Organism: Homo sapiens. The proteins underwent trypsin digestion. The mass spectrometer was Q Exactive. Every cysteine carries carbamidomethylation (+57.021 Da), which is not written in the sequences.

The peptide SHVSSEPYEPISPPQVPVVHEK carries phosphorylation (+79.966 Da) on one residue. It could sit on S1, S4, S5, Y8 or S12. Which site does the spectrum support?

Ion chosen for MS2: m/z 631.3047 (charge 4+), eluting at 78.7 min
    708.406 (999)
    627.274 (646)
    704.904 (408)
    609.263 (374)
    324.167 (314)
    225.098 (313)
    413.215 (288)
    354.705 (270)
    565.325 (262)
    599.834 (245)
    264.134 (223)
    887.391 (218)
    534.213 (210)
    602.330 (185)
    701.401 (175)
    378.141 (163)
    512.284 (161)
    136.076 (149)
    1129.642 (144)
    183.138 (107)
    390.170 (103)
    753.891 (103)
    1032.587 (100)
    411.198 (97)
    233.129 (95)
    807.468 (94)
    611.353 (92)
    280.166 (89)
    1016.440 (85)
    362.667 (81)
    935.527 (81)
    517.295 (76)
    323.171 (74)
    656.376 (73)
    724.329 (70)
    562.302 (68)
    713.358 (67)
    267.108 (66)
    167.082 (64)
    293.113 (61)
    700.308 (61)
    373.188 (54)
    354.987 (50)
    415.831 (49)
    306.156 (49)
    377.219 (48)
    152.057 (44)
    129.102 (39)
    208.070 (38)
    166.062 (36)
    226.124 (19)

Localized to S12: SHVSSEPYEPIS[Phospho]PPQVPVVHEK. On the basis of y13^2 at 753.891, b8 at 887.391 and b9 at 1016.440, the site that fits is S12, not Y8. Agreement with b6 at 627.274, y13^2 at 753.891 and b8 at 887.391 is found for S12 but not for S5. b6 at 627.274, y13^2 at 753.891 and b8 at 887.391: consistent with S12, not with S4.

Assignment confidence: very high
What each peak is:
y1-H2O	129.102
immonium Y	136.076
b2	225.098
internal-HE	267.108
internal-YE	293.113
b3-H2O	306.156
internal-PPQ	323.171
b3	324.167
y6^2	354.705
b7^2	362.667
y10^3	377.219
internal-PIS[Phospho]	378.141
internal-EPY	390.170
b4	411.198
y3	413.215
y4	512.284
internal-PVVHE	562.302
y10^2	565.325
y11-H3PO4^2	599.834
b6-H2O	609.263
y5	611.353
b6	627.274
y12-H3PO4^2	656.376
internal-PIS[Phospho]PPQ	700.308
y13-H3PO4^2	704.904
y6	708.406
b7	724.329
y13^2	753.891
y7	807.468
b8	887.391
y8	935.527
b9	1016.440
y9	1032.587
y10	1129.642